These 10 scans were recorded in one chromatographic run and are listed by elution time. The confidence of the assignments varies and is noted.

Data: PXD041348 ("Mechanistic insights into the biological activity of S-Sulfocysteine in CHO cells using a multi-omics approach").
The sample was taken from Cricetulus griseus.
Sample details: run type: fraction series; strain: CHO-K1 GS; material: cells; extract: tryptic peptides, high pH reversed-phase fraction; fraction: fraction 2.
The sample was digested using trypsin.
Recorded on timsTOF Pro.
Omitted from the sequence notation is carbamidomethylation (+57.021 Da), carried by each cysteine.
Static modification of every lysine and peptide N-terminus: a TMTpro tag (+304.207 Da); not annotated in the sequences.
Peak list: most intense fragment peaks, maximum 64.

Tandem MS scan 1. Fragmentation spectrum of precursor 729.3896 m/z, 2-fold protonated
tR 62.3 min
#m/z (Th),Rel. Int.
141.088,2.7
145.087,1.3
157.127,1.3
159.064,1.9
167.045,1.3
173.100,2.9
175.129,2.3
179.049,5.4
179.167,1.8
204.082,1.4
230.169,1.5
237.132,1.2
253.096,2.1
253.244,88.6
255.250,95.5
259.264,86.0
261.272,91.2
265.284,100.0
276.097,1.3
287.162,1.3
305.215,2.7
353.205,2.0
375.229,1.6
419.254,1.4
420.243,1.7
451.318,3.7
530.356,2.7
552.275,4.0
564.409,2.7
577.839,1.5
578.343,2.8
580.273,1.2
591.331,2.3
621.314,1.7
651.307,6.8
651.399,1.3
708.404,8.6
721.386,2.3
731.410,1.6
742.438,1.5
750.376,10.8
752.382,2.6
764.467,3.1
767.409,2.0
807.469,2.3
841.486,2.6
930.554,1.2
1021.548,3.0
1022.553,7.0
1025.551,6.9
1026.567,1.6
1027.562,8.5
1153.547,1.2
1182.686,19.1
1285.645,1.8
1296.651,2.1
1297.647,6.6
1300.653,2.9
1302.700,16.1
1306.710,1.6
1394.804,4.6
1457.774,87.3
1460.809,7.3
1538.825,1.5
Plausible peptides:
* DCAVKPC 0.65
Neutral mass: 1456.765 Da
Peak labels:
| m/z | ion |
|---|---|
| 179.049 | y(1)+ |
| 276.097 | y(2)+ |
| 305.215 | intact tag |
| 420.243 | b(1)+ |
| 552.275 | a(2)+ |
| 580.273 | b(2)+ |
| 651.307 | b(3)+ |
| 708.404 | y(3)+ |
| 750.376 | b(4)+ |
| 807.469 | y(4)+ |
| 1182.686 | b(5)+ |
| 1457.774 | parent+ |

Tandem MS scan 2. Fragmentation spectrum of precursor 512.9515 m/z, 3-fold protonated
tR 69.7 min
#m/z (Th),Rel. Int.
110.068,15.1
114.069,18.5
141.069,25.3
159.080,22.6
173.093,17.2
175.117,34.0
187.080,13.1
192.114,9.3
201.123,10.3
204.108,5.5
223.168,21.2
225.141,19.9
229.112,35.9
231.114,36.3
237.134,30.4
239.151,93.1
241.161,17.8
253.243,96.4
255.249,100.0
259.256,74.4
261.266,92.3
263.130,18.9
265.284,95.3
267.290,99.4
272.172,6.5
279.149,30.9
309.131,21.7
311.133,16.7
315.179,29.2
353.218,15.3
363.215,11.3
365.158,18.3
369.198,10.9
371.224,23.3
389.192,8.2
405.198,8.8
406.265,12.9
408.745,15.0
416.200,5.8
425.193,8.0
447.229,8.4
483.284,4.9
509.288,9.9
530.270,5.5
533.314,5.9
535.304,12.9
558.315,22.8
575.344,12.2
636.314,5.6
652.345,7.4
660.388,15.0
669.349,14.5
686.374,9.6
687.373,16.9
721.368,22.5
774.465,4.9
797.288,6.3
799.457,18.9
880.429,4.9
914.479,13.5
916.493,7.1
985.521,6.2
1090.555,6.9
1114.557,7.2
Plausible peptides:
* TEADLQFRPR 0.90
Formula: C61[13C]7H110N18[15N]2O20; Intensity explained: 13%; Bond coverage: 6 of 9; Neutral mass: 1535.833 Da
Peak labels:
| m/z | ion |
|---|---|
| 175.117 | y(1)+ |
| 272.172 | y(2)+ |
| 406.265 | b(1)+ |
| 408.745 | y(6)++ |
| 535.304 | b(2)+ |
| 558.315 | y(4)-NH3+ |
| 575.344 | y(4)+ |
| 686.374 | y(5)-NH3+ |
| 721.368 | b(4)+ |
| 799.457 | y(6)-NH3+ |
| 914.479 | y(7)-NH3+ |
| 985.521 | y(8)-NH3+ |
| 1114.557 | y(9)-NH3+ |

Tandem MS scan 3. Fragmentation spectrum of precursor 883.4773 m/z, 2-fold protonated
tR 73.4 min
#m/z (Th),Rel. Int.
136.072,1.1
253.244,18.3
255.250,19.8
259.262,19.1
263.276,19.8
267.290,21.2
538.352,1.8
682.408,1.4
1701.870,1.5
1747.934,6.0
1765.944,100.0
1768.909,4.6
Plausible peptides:
* TLYSQDTDSK 0.60
Neutral mass: 1764.940 Da
Peak labels:
| m/z | ion |
|---|---|
| 538.352 | y(2)+ |
| 682.408 | b(3)+ |
| 1765.944 | parent+ |

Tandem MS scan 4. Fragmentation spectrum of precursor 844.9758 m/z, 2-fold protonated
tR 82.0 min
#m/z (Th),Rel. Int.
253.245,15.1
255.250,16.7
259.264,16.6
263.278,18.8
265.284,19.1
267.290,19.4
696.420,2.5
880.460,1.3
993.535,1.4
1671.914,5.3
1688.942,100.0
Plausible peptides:
* GNEQFISASK 0.60
Neutral mass: 1687.937 Da
Peak labels:
| m/z | ion |
|---|---|
| 696.420 | y(4)+ |
| 880.460 | b(5)+ |
| 993.535 | b(6)+ |
| 1688.942 | parent+ |

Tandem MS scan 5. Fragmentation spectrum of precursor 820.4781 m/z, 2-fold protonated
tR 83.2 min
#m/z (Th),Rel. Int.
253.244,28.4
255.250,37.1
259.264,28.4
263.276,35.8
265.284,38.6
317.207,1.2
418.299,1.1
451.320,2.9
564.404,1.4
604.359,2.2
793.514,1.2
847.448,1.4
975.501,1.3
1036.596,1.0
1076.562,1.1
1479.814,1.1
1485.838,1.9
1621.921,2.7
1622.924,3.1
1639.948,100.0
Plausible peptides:
* LADENQTLK 0.90
Formula: C59[13C]14H124N14[15N]4O23; Intensity explained: 39%; Bond coverage: 6 of 8; Protein match: NSFL1 cofactor p47 (Nsfl1c, G3H6Y6); Neutral mass: 1638.942 Da
Peak labels:
| m/z | ion |
|---|---|
| 418.299 | b(1)+ |
| 451.320 | y(1)+ |
| 564.404 | y(2)+ |
| 604.359 | b(3)+ |
| 793.514 | y(4)+ |
| 847.448 | b(5)+ |
| 975.501 | b(6)+ |
| 1036.596 | y(6)+ |
| 1076.562 | b(7)+ |
| 1639.948 | parent+ |

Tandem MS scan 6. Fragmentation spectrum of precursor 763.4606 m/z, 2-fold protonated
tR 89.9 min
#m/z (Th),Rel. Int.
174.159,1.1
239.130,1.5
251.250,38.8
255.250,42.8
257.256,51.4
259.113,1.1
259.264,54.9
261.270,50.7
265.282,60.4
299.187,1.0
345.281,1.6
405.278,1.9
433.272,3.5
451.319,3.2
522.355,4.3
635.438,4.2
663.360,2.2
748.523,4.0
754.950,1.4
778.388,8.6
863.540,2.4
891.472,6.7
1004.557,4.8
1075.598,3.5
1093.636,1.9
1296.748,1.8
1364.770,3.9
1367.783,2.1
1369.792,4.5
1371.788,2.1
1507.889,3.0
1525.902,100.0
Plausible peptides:
* QTEDILAK 0.90
Formula: C55[13C]14H118N12[15N]4O21; Intensity explained: 31%; Bond coverage: 6 of 7; Neutral mass: 1524.907 Da
Peak labels:
| m/z | ion |
|---|---|
| 405.278 | a(1)+ |
| 433.272 | b(1)+ |
| 451.319 | y(1)+ |
| 522.355 | y(2)+ |
| 635.438 | y(3)+ |
| 663.360 | b(3)+ |
| 748.523 | y(4)+ |
| 778.388 | b(4)+ |
| 891.472 | b(5)+ |
| 1004.557 | b(6)+ |
| 1075.598 | b(7)+ |
| 1093.636 | y(7)+ |
| 1525.902 | parent+ |

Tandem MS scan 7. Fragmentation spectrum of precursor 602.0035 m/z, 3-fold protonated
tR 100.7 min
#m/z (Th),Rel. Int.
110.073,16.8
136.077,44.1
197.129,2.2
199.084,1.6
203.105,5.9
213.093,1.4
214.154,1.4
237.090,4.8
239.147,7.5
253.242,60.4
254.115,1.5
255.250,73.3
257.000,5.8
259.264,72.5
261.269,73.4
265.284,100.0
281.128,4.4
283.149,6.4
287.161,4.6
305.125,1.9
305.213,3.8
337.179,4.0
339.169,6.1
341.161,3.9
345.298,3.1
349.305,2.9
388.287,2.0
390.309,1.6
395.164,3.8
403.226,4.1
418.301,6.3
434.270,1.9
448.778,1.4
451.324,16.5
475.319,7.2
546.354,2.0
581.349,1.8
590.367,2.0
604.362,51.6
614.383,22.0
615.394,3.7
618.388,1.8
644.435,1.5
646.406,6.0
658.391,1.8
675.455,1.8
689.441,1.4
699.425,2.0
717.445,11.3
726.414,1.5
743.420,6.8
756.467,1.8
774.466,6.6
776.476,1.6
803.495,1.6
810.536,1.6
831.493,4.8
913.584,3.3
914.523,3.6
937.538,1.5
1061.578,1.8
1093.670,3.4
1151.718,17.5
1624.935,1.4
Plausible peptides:
* LGEIGGTEEYK 0.99
Formula: C68[13C]14H132N14[15N]4O26; Intensity explained: 26%; Bond coverage: 9 of 10; Neutral mass: 1802.989 Da
Peak labels:
| m/z | ion |
|---|---|
| 136.077 | imm(Y) |
| 305.213 | intact tag |
| 418.301 | b(1)+ |
| 451.324 | y(1)+ |
| 475.319 | b(2)+ |
| 604.362 | b(3)+ |
| 614.383 | y(2)+ |
| 717.445 | b(4)+ |
| 743.420 | y(3)+ |
| 774.466 | b(5)+ |
| 803.495 | a(6)+ |
| 831.493 | b(6)+ |
| 914.523 | b(7)-H2O+ |
| 1061.578 | b(8)+ |

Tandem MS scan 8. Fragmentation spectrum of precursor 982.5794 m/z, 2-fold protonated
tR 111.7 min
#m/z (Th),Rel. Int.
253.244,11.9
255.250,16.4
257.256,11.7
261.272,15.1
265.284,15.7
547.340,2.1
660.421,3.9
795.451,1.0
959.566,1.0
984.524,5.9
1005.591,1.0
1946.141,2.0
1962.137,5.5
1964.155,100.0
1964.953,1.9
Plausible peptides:
* EILPTTPISEQK 0.90
Formula: C76[13C]14H152N16[15N]4O27; Intensity explained: 56%; Bond coverage: 4 of 11; Neutral mass: 1963.144 Da
Peak labels:
| m/z | ion |
|---|---|
| 547.340 | b(2)+ |
| 660.421 | b(3)+ |
| 795.451 | y(4)+ |
| 959.566 | b(6)+ |
| 1005.591 | y(6)+ |
| 1964.155 | parent+ |

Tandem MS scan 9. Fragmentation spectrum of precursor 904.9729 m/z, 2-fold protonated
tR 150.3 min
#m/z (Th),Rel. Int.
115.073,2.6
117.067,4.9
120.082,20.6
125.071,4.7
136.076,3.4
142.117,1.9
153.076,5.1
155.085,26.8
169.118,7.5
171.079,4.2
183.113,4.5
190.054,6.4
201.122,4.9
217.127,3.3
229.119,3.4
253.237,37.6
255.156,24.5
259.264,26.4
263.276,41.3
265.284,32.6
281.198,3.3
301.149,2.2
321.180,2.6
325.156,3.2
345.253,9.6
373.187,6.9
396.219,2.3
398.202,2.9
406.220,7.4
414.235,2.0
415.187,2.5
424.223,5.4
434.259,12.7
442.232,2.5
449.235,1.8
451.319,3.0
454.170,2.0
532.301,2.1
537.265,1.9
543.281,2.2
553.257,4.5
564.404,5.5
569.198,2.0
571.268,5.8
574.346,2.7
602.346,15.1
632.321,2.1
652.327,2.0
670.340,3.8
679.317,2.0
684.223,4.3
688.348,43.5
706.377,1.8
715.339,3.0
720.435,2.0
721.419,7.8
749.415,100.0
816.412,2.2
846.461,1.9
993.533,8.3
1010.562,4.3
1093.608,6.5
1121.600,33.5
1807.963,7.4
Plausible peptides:
* EPAFPFQPGSTVEV 0.85
Formula: C78[13C]7H126N16[15N]2O25; Intensity explained: 45%; Bond coverage: 6 of 13; Protein match: Galectin-1 (LGALS1, P48538); Neutral mass: 1807.931 Da
Peak labels:
| m/z | ion |
|---|---|
| 120.082 | imm(F) |
| 183.113 | TV-H2O internal |
| 201.122 | TV internal |
| 229.119 | y(2)-H2O+ |
| 373.187 | PFQ internal |
| 434.259 | b(1)+ |
| 442.232 | PGSTV internal |
| 571.268 | PGSTVE internal |
| 574.346 | a(3)+ |
| 602.346 | b(3)+ |
| 670.340 | y(7)-H2O+ |
| 688.348 | y(7)+ |
| 721.419 | a(4)+ |
| 749.415 | b(4)+ |
| 816.412 | y(8)+ |
| 846.461 | b(5)+ |
| 993.533 | b(6)+ |
| 1121.600 | b(7)+ |

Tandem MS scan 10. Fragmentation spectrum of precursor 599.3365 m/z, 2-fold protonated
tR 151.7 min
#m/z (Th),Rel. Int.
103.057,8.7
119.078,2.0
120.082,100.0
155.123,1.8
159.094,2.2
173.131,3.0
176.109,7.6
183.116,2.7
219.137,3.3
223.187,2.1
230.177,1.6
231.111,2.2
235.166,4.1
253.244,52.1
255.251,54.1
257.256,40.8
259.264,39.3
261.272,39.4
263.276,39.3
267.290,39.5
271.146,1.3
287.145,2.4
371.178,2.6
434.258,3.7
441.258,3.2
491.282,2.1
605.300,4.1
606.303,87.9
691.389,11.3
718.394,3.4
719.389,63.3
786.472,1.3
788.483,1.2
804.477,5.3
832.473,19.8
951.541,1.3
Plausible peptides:
* EGDLLFTV 0.98
Formula: C49[13C]7H89N9[15N]2O17; Intensity explained: 43%; Bond coverage: 6 of 7; Protein match: Eukaryotic translation initiation factor 3 subunit I (Eif3i, A0A8C2MPX7); Neutral mass: 1196.658 Da
Peak labels:
| m/z | ion |
|---|---|
| 120.082 | imm(F) |
| 219.137 | y(2)+ |
| 434.258 | b(1)+ |
| 491.282 | b(2)+ |
| 606.303 | b(3)+ |
| 719.389 | b(4)+ |
| 804.477 | a(5)+ |
| 832.473 | b(5)+ |